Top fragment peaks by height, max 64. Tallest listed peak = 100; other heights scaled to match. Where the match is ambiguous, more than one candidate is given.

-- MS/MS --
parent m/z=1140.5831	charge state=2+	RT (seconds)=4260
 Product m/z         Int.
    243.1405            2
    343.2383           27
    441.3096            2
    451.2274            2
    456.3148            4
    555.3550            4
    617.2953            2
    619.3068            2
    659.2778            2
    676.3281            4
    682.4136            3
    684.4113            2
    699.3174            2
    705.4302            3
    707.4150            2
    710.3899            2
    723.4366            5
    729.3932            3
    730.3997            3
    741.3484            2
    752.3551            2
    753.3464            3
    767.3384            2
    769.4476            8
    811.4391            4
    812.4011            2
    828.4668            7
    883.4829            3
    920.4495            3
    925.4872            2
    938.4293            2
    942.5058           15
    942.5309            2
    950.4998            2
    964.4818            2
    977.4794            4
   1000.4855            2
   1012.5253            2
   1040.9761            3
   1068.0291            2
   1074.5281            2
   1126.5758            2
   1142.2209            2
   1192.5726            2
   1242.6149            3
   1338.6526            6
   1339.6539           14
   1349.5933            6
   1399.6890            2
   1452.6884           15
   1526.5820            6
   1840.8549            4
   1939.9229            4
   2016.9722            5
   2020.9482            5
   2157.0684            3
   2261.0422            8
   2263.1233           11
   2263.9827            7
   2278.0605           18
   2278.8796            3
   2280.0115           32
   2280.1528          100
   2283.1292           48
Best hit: TLILNC[Propionamide]VNPDNENSPEIPVK
Probability: 99%
Mods: propionamide on C6
Chemical formula: C98H162N26O34S
Monoisotopic mass: 2279.1467 Da
Precursor error: +2.1 ppm
Intensity explained: 47%
Bond coverage: 12 of 19
Protein match: Plexin-A2 (PLXNA2, O75051)
Neutral mass: 2279.152 Da
Labelled peaks: y(3) 343.2383, y(4) 456.3148, y(6) 682.4136, y(7) 769.4476, y(8) 883.4829, y(9) 1012.5253, y(10) 1126.5758, y(12) 1338.6526, y(13) 1452.6884, b(4) 441.3096, b(5) 555.3550, b(6) 729.3932, b(7) 828.4668, b(8) 942.5058, b(7)-NH3 811.4391, b(8)-NH3 925.4872, b(18)-H2O 2016.9722, precursor 2280.1528

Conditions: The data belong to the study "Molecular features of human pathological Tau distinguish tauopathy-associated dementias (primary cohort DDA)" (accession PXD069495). Organism of origin: Homo sapiens. Recorded for this sample: material: cerebral cortex; clinical group: chronic traumatic encephalopathy; extract: sarkosyl-insoluble fraction. The digest was prepared with trypsin. Analysis was carried out on timsTOF Pro.